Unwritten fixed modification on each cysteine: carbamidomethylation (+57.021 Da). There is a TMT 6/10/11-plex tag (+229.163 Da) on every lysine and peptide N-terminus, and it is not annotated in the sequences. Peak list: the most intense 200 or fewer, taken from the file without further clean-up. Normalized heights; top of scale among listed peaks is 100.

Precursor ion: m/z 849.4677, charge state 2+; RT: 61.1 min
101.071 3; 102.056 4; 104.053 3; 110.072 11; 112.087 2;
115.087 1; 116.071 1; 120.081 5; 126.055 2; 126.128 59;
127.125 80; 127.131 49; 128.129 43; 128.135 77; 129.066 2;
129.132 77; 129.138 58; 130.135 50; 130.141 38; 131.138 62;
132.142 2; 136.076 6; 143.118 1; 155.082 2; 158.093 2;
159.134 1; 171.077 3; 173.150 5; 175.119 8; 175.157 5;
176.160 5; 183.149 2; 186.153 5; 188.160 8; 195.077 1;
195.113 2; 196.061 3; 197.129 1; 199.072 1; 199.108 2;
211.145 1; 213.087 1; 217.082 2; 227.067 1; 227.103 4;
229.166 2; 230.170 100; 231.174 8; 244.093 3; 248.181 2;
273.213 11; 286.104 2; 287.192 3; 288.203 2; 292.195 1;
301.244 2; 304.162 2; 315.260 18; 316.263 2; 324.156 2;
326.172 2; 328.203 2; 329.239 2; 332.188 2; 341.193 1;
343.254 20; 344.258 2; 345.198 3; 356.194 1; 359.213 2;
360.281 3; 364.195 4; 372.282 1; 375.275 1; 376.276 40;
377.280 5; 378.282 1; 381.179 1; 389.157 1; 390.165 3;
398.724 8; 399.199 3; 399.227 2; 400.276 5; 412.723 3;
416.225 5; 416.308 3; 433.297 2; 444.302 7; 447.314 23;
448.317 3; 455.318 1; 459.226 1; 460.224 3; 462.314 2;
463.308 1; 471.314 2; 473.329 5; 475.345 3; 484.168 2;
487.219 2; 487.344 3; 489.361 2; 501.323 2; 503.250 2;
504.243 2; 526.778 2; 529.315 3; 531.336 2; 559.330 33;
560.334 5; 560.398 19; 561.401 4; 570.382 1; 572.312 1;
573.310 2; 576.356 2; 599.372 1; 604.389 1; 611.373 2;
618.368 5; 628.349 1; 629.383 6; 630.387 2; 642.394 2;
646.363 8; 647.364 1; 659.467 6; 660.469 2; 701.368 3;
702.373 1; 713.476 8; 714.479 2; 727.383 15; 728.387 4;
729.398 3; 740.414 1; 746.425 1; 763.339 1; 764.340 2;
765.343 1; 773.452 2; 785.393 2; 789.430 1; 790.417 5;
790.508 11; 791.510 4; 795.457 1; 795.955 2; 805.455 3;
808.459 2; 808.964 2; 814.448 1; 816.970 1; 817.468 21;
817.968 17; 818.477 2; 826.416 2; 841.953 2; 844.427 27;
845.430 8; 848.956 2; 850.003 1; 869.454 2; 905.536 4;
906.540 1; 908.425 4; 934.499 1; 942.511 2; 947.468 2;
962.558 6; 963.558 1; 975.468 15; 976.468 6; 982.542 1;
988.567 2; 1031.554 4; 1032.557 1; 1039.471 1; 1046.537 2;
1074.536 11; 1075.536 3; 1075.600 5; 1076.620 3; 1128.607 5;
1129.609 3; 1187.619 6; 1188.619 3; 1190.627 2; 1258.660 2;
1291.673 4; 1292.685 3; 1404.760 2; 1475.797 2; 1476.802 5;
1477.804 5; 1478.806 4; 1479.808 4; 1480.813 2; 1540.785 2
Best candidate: LTDSM(ox)DMVLAK, probability 0.99
Mods: oxidation on M5
Formula: C67[13C]8H130N14[15N]2O23S2
Backbone bonds with an ion: 10 of 10
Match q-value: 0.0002
Protein: Nebulin (Neb, A0A571BF58)
Location: 2211-2221
Measured neutral mass: 1696.921 Da
Stretches of unproven order: none
What each peak is: M immonium 104.053, reporter 126.128, reporter 127.125, reporter 127.131, reporter 128.129, reporter 128.135, reporter 129.132, reporter 129.138, reporter 130.135, reporter 130.141, reporter 131.138, reporter M+1 132.142, whole tag 230.170, whole tag M+1 231.174, a1 315.260, a1 M+1 316.263, b1 343.254, b1 M+1 344.258, y1 376.276, y1 M+1 377.280, y1 M+2 378.282, a2 416.308, b2 444.302, y2 447.314, y2 M+1 448.317, int(DMVL) 459.226, a3 531.336, b3 559.330, b3 M+1 560.334, y3 560.398, y3 M+1 561.401, a4 618.368, b4-H2O 628.349, b4 646.363, b4 M+1 647.364, y4 659.467, y4 M+1 660.469, b5-CH4SO 729.398, y5 790.508, y5 M+1 791.510, precursor-CH4SO++ 817.468, precursor-CH4SO++ M+1 817.968, precursor-CH4SO++ M+2 818.477, b6-CH4SO 844.427, b6-CH4SO M+1 845.430, y6 905.536, y6 M+1 906.540, b6 908.425, b7-CH4SO 975.468, b7-CH4SO M+1 976.468, y7-CH4SO 988.567, b7 1039.471, b8-CH4SO 1074.536, b8-CH4SO M+1 1075.536, y8-CH4SO 1075.600, b9-CH4SO 1187.619, b9-CH4SO M+1 1188.619, y9-CH4SO 1190.627, b10-CH4SO 1258.660, y10-CH4SO 1291.673, y10-CH4SO M+1 1292.685

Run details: The sample analysed here came from Mus musculus. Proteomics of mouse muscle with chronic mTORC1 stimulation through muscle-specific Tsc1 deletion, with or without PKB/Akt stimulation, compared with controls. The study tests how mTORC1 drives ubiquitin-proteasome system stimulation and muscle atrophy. Sample conditions: material: skeletal muscle. Enzymatic digestion was performed using trypsin. Instrument | Q Exactive HF.